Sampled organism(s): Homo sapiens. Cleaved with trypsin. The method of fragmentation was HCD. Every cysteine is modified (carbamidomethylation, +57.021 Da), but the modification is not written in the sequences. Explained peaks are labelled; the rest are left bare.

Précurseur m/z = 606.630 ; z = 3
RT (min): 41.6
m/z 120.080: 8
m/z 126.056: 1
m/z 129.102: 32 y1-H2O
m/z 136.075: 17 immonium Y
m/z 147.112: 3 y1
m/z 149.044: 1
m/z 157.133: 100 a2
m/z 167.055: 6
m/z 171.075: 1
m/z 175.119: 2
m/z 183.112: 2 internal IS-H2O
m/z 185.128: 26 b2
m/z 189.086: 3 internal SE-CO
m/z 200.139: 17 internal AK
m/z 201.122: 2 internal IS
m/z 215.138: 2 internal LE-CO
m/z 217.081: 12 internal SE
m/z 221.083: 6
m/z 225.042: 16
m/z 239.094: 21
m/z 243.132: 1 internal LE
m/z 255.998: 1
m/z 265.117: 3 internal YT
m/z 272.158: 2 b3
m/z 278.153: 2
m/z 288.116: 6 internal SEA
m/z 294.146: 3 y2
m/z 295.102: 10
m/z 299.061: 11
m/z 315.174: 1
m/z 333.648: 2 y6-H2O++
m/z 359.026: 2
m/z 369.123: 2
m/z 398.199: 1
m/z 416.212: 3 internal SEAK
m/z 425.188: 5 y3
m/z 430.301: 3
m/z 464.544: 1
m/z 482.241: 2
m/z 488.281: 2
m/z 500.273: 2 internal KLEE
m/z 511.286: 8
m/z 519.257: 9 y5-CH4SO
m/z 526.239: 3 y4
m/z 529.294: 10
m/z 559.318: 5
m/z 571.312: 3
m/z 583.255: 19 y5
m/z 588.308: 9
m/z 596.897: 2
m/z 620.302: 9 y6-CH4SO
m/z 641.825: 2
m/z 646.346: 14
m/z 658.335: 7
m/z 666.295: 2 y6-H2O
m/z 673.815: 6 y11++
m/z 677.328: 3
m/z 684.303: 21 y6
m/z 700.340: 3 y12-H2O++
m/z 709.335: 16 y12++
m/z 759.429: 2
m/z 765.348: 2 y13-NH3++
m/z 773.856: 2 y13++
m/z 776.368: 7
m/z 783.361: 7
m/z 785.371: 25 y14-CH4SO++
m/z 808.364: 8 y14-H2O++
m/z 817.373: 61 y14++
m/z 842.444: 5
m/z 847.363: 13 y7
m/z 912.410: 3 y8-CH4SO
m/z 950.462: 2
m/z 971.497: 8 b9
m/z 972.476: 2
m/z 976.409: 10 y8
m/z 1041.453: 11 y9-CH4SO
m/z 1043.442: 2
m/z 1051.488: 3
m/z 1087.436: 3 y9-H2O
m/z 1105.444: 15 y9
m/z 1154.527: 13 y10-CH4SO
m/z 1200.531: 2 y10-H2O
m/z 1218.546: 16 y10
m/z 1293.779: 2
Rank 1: AISEAKLEEYTGTMM[Oxidation]K, 50% or AISEAKLEEYTGTM[Oxidation]MK, 40%
Positional isomers that this scan does not fully resolve.
Protein: Secretagogin (SCGN, O76038) | Organism: Homo sapiens | Precursor neutral mass: 1816.868 Da